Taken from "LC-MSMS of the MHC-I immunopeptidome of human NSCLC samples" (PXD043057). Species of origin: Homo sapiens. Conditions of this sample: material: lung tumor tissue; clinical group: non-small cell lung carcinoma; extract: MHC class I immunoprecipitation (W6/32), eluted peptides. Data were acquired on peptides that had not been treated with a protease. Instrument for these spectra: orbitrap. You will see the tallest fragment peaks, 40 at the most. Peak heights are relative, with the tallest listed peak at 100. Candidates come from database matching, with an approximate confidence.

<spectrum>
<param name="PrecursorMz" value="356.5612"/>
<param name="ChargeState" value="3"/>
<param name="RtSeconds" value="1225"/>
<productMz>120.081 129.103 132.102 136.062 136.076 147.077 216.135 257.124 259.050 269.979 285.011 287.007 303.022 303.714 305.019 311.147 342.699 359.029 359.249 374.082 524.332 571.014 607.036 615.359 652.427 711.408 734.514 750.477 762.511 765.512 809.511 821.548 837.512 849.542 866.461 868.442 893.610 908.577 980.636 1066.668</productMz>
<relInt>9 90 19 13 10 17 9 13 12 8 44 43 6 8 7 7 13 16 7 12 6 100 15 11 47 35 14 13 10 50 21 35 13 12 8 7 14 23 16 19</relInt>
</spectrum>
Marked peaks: y1+ (132.102), y4+ (524.332), y5+ (652.427), y6+ (765.512), y7+ (893.610), y8+ (980.636), b7+ (837.512), a2+ (147.077), a7+ (809.511)
Interpretation: SSKIKRHVL (prob. 0.99)
Chemical formula: C47H86N16O12 | Precursor error: +0.6 ppm | Residues the ladder does not order: R6-H7